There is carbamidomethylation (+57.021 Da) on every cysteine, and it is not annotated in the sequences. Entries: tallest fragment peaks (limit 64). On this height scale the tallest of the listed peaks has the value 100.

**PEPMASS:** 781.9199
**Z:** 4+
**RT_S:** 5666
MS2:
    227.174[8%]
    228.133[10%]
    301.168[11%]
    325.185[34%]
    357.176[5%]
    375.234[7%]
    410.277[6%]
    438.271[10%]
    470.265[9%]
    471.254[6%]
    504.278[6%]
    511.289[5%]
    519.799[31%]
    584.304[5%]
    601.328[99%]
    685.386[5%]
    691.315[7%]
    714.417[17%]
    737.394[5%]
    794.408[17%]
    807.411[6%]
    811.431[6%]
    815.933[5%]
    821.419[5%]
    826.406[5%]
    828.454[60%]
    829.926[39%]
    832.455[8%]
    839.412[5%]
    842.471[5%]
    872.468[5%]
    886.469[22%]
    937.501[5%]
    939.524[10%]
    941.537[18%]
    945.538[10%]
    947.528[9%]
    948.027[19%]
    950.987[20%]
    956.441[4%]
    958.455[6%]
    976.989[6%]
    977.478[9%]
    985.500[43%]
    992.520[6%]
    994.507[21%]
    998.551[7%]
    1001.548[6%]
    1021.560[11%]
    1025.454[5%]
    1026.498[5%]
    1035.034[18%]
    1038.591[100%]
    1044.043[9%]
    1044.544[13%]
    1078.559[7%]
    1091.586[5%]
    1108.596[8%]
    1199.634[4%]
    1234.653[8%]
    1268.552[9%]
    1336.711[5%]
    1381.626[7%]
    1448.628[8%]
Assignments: y3 +SLR = 375.23, y4 +E = 504.28, y5 +P = 601.33, y5++ = 301.17, y6 +L = 714.42, y7 +N = 828.45, y8 +L = 941.54, y9 +P = 1038.59, y9++ = 519.80, b4 = 471.25, b6 +LT = 685.39, b7 +F = 832.46, b8 +L = 945.54, b9 +Y = 1108.60, b11 +LD = 1336.71, b12++ +H = 737.39, b13++ +N = 794.41, b14++ +A = 829.93, b15++ +L = 886.47, b16++ +E = 950.99, b17++ +S = 994.51, b18++ +V = 1044.04, y5-NH3 = 584.30, y7-NH3 = 811.43, y9-NH3 = 1021.56, y9-NH3++ = 511.29, b14-NH3++ = 821.42, b17-H2O++ = 985.50, b18-H2O++ = 1035.03, internal LN = 228.13, internal PLN = 325.19, internal PLNL = 438.27, b18++ 13C = 1044.54
Peptide: KLNN[Deamidated]LTFLYLDHNALESVPLNLPESLR (0.50); else KLN[Deamidated]NLTFLYLDHNALESVPLNLPESLR (0.45)
The doubt is over which residue is modified.
Protein match: Mimecan (OGN, P20774)
Position in protein: 211-237
Organism: Homo sapiens
Precursor neutral mass: 3123.650 Da

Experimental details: Organism of origin: Homo sapiens. The sample: material: lung tissue; clinical group: adjacent non-malignant lung tissue; method: nanoLC-MS/MS, Q Exactive Plus, data-dependent, label-free. Enzyme used for proteolysis: trypsin. Fragmentation | HCD.